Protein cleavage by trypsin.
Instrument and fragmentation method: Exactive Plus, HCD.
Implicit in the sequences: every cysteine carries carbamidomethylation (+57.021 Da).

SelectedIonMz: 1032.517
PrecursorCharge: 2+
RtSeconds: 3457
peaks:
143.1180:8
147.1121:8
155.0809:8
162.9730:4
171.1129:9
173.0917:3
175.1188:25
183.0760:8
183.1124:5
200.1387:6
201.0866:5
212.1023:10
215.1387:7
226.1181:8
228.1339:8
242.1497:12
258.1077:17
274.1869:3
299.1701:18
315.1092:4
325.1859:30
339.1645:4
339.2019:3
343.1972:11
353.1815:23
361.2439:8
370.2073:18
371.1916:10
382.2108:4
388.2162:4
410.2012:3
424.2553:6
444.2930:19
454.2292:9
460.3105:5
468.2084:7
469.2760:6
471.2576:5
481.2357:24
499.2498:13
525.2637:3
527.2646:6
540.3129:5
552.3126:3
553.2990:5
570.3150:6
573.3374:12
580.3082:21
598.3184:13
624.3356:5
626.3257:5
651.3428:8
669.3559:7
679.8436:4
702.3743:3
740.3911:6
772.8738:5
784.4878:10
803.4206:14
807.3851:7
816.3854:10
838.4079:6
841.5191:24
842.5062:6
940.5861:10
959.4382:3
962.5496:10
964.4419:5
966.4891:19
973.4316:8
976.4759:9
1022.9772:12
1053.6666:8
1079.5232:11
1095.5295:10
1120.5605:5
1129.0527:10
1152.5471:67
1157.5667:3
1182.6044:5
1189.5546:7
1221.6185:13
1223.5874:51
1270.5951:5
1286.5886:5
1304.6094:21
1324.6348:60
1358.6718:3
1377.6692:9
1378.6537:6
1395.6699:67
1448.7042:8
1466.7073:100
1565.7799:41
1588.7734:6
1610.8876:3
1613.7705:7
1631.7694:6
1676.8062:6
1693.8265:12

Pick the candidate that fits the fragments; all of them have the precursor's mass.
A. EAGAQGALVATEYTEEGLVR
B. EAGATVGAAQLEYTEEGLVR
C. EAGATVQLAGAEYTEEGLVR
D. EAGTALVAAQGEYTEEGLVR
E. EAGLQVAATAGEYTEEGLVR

Choice E (EAGLQVAATAGEYTEEGLVR). Ion types: b and y; matched: 11 for A, 10 for B, 11 for C, 11 for D and 22 for E.

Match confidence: near certain, 99%
Assigned peaks:
a2	173.0917
y1	175.1188
b2-H2O	183.0760
int(QV-CO)	200.1387
b2	201.0866
int(QV)	228.1339
int(LQ)	242.1497
b3	258.1077
y2	274.1869
int(GLQ)	299.1701
a4	343.1972
b4-H2O	353.1815
int(AGLQ)	370.2073
b4	371.1916
y4	444.2930
a5	471.2576
b5-H2O	481.2357
b5	499.2498
y5	573.3374
b6-H2O	580.3082
b6	598.3184
b7-H2O	651.3428
b7	669.3559
y6	702.3743
b8	740.3911
y7	803.4206
y16-H2O++	838.4079
y8	966.4891
y9	1095.5295
y10	1152.5471
y11	1223.5874
y12	1324.6348
y13-H2O	1377.6692
y13-NH3	1378.6537
y13	1395.6699
y14-H2O	1448.7042
y14	1466.7073
y15	1565.7799
y16-NH3	1676.8062
y16	1693.8265
Another precursor seems to contribute: LGVNPPIRDSGDHEGSPGCVLVGPAGVVTLK (3+), giving y1 147.1121, b2 171.1129, y3 361.2439, y4 460.3105, y8 784.4878, y10 940.5861, y11 1053.6666, b12 1221.6185, b13 1358.6718, y17 1610.8876, b16 1631.7694